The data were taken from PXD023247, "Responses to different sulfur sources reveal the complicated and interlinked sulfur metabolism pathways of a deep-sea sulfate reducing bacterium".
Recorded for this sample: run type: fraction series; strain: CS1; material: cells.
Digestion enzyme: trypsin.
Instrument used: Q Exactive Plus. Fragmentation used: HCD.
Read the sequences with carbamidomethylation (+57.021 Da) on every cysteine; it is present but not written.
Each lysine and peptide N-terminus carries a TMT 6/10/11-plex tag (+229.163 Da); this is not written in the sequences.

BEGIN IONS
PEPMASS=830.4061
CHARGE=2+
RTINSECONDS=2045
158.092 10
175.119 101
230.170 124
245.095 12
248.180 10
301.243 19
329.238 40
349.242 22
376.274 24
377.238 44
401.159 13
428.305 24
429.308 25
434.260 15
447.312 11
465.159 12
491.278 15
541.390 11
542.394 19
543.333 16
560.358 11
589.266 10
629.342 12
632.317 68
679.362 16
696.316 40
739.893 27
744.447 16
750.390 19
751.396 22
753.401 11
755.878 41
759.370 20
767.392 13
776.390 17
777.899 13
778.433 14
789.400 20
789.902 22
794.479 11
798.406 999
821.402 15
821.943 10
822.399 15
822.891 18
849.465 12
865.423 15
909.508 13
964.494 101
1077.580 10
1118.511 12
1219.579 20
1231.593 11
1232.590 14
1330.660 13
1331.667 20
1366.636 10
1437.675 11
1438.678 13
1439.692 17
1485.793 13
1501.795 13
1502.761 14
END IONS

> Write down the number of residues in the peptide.
The peptide is 13 residues long.

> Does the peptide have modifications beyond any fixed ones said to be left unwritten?
Yes, list oxidation on M12.

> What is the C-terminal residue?
Arginine, R.

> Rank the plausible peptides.
FGGTSVADLTCM[Oxidation]R
Estimated confidence: high

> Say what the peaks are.
175.119: y1, 696.316: y5, 377.238: b1, 434.260: b2, 491.278: b3, 679.362: b5, 778.433: b6, 849.465: b7, 964.494: b8, 1077.580: b9, 158.092: y1-NH3, 465.159: y3-NH3, 632.317: y5-CH4SO, 1219.579: y12-CH4SO, 349.242: a1, 798.406: precursor-CH4SO++, 821.402: precursor-H2O++, 230.170: whole tag

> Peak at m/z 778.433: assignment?
The ion observed at m/z 778.433 is b6. It represents the first 6 residues (FGGTSV), charge 1+.